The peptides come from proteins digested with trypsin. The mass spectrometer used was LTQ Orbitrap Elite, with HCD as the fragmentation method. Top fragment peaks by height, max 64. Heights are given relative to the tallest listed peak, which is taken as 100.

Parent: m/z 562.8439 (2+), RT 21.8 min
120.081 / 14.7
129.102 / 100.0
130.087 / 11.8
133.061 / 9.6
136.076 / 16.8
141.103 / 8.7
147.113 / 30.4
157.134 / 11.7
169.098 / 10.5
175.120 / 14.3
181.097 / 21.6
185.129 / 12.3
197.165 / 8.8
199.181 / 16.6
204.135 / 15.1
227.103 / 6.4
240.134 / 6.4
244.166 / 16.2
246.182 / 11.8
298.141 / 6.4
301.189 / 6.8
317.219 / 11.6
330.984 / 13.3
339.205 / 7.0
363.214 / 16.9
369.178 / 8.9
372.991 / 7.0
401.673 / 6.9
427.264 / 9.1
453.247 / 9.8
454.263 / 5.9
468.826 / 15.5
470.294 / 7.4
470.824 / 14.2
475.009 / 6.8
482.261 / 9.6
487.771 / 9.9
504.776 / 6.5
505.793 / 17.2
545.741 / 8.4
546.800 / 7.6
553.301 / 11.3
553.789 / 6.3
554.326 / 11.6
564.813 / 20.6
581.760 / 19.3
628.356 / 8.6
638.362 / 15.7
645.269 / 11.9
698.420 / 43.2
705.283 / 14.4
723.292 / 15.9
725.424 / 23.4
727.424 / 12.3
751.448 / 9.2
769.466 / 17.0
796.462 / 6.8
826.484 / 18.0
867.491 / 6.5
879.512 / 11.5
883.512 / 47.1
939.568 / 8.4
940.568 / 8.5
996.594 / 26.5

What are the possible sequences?
KLNAPNLQVK - 99%

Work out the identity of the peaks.
y1-H2O	129.102
y1-NH3	130.087
y1	147.113
y2	246.182
y5²⁺	301.189
b3-NH3	339.205
b4	427.264
internal PNLQ	453.247
y4-NH3	470.294
p-NH3²⁺	554.326
b6	638.362
y6	698.420
b7	751.448
y7	769.466
b8	879.512
y8	883.512
y9	996.594